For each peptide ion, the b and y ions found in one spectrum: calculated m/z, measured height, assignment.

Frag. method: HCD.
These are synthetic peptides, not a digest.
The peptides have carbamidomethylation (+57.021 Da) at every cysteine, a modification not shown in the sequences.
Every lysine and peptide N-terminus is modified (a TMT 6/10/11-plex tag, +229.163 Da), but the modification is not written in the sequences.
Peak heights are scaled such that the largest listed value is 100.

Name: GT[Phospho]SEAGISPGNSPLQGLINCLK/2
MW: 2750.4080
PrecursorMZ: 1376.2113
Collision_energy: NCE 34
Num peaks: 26
287.1917 15 b1
376.2757 100 y1
468.2057 54 b2
489.3598 35 y2
555.2377 9 b3
649.3904 45 y3
684.2803 44 b4
755.3174 42 b5
763.4333 89 y4
812.3389 28 b6
870.4874 19 y14²⁺
876.5175 41 y5
925.4230 76 b7
989.6015 15 y6
1012.4550 22 b8
1046.6229 73 y7
1174.6815 25 y8
1280.5721 11 b11
1384.8184 61 y10
1471.8503 25 y11
1585.8933 6 y12
1642.9148 5 y13
1705.7996 8 b15
1739.9675 49 y14
1826.9996 27 y15
1988.9891 6 b18

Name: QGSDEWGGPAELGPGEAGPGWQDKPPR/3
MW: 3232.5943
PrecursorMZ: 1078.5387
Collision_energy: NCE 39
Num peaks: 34
175.1190 36 y1
272.1717 10 y2
358.2288 33 b1
363.7448 47 y4²⁺
369.2245 50 y3
415.2502 10 b2
421.2583 2 y5²⁺
502.2823 10 b3
617.3092 98 b4
655.3644 6 y9²⁺
683.8751 5 y10²⁺
726.4824 100 y4
746.3518 88 b5
841.5093 8 y5
860.9520 7 y14²⁺
889.4628 7 y15²⁺
932.4312 32 b6
969.5679 8 y6
989.4526 44 b7
1046.4740 97 b8
1143.5269 5 b9
1155.6472 6 y7
1212.6687 8 y8
1214.5640 15 b10
1309.7214 18 y9
1343.6066 25 b11
1366.7429 20 y10
1437.7800 16 y11
1456.6906 6 b12
1513.7120 4 b13
1623.8441 6 y13
1720.8969 10 y14
1777.9183 10 y15
1891.0023 4 y16

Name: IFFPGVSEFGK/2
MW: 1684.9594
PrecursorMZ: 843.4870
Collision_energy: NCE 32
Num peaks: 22
343.2543 54 b1
376.2757 8 y1
433.2972 15 y2
490.3227 61 b2
525.2951 8 y8²⁺
580.3656 18 y3
598.8293 4 y9²⁺
637.3911 78 b3
709.4082 6 y4
734.4438 2 b4
791.4653 5 b5
796.4402 25 y5
890.5338 9 b6
895.5087 5 y6
952.5301 10 y7
977.5658 3 b7
1049.5829 100 y8
1106.6084 5 b8
1196.6512 22 y9
1253.6768 3 b9
1310.6982 2 b10
1343.7197 29 y10

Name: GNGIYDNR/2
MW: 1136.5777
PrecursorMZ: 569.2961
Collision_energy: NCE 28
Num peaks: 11
175.1190 4 y1
287.1917 2 b1
289.1619 100 y2
401.2346 2 b2
404.1888 1 y3
458.2561 2 b3
567.2521 2 y4
571.3401 8 b4
734.4034 5 b5
849.4304 78 b6
963.4733 3 b7

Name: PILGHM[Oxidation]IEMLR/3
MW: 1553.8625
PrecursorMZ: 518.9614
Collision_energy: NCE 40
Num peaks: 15
175.1190 40 y1
288.2030 10 y2
327.2230 2 b1
374.2394 32 b5²⁺
419.2435 15 y3
440.3070 37 b2
447.7571 9 b6²⁺
504.2991 3 b7²⁺
548.2861 22 y4
553.3911 31 b3
568.8204 4 b8²⁺
610.4125 100 b4
661.3702 37 y5
747.4715 6 b5
808.4056 3 y6